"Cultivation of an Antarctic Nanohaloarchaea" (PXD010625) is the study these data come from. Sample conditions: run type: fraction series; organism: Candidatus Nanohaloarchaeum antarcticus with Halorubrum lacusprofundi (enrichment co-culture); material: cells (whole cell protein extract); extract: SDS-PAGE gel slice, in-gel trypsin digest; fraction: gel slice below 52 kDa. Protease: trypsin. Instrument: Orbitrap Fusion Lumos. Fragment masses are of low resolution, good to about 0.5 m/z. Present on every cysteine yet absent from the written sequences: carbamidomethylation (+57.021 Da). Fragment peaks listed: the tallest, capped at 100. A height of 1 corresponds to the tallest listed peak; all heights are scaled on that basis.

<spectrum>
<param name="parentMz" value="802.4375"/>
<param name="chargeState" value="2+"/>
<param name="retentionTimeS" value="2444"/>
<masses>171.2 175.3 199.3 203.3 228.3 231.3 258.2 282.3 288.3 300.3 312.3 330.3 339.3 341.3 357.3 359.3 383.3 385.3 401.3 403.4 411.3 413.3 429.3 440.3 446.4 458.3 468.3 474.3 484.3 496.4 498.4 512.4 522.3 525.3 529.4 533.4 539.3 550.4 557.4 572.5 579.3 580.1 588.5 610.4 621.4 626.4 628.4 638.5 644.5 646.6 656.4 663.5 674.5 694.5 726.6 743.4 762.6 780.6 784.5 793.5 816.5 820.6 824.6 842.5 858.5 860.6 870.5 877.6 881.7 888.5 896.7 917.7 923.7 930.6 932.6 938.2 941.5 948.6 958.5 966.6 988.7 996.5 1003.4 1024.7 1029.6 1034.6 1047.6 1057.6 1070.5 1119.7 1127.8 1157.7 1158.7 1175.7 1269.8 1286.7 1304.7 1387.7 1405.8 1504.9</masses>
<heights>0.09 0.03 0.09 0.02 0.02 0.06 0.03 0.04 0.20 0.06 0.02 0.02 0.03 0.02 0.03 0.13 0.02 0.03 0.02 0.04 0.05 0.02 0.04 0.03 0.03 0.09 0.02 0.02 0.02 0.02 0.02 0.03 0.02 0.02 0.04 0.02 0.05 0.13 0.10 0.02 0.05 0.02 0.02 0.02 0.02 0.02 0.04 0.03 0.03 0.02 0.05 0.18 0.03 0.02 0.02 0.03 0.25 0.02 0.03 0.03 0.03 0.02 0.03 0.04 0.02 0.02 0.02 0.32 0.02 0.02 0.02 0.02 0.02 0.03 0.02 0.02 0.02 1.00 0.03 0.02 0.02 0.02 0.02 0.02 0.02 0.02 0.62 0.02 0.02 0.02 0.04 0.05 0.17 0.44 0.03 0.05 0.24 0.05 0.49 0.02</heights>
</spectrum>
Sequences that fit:
#1 VVTEQVADVIFDLR: 99%
PTMs: none
Chemical formula: C72H118N18O23
Theoretical neutral mass: 1602.8617 Da
Precursor mass error: -0.8 ppm
Backbone bonds with an ion: 12 of 13
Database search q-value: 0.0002
Order not fixed by the main ion series: none
Ions assigned:
175.3 y1
288.3 y2
403.4 y3
550.4 y4
663.5 y5
762.6 y6
877.6 y7
948.6 y8
1047.6 y9
1175.7 y10
588.5 y10(2+)
1304.7 y11
1405.8 y12
199.3 b2
300.3 b3
429.3 b4
557.4 b5
656.4 b6
842.5 b8
941.5 b9
385.3 y3-H2O
860.6 y7-NH3
930.6 y8-H2O
1029.6 y9-H2O
1157.7 y10-H2O
1158.7 y10-NH3
1286.7 y11-H2O
1387.7 y12-H2O
282.3 b3-H2O
411.3 b4-H2O
539.3 b5-H2O
638.5 b6-H2O
824.6 b8-H2O
923.7 b9-H2O
171.2 a2
401.3 a4
529.4 a5
628.4 a6
793.5 precursor-H2O(2+)